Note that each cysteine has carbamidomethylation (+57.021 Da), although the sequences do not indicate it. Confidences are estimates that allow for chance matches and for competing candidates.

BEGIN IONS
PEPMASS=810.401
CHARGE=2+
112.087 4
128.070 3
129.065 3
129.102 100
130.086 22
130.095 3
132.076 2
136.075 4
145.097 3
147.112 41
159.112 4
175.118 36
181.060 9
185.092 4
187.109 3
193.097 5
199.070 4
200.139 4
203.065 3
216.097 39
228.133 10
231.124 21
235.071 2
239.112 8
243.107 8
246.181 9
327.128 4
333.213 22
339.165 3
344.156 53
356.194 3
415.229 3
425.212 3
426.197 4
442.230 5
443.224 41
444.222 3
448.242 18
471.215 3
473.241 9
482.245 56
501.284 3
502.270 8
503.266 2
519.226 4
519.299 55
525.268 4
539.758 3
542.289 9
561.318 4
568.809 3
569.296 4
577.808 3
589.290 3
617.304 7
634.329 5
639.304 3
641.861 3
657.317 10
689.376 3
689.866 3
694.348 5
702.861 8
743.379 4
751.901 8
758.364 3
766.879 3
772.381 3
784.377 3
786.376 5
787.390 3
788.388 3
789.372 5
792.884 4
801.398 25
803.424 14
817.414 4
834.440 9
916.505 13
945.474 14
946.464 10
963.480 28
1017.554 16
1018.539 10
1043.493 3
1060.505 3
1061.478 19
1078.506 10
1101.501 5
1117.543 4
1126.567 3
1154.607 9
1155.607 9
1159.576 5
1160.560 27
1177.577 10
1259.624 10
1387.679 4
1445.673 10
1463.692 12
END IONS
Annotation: [(175.118, "y1 +R"), (519.299, "y4 +STR"), (634.329, "y5 +D"), (834.440, "y7 +SL"), (963.480, "y8 +E"), (482.245, "y8++"), (1078.506, "y9 +D"), (539.758, "y9++"), (1177.577, "y10 +V"), (589.290, "y10++"), (702.861, "y12++ +QV"), (766.879, "y13++ +Q"), (216.097, "b2 +SQ"), (344.156, "b3 +Q"), (443.224, "b4 +V"), (542.289, "b5 +V"), (657.317, "b6 +D"), (1101.501, "b10"), (1445.673, "b13 +STR"), (501.284, "y4-H2O"), (502.270, "y4-NH3"), (617.304, "y5-NH3"), (817.414, "y7-NH3"), (945.474, "y8-H2O"), (946.464, "y8-NH3"), (473.241, "y8-H2O++"), (1060.505, "y9-H2O"), (1061.478, "y9-NH3"), (1159.576, "y10-H2O"), (1160.560, "y10-NH3"), (1259.624, "y11-NH3"), (1387.679, "y12-NH3"), (694.348, "y12-NH3++"), (758.364, "y13-NH3++"), (199.070, "b2-NH3"), (327.128, "b3-NH3"), (425.212, "b4-H2O"), (426.197, "b4-NH3"), (525.268, "b5-NH3"), (639.304, "b6-H2O"), (415.229, "a4"), (801.398, "parent-H2O++"), (200.139, "int QV-CO"), (203.065, "int DS"), (228.133, "int QV"), (356.194, "int QQV"), (442.230, "int QVVD"), (112.087, "R-NH3 immonium")]
Candidate sequences:
* SQQVVDESLDSTRR, 0.99
Intensity explained: 57% | Cleavages seen: 10 of 13 | Observed mass: 1618.787 Da | Residues the ladder does not order: S8-L9, S11-R13

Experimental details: The study covers Aedes aegypti and Dengue virus. Enzyme: trypsin.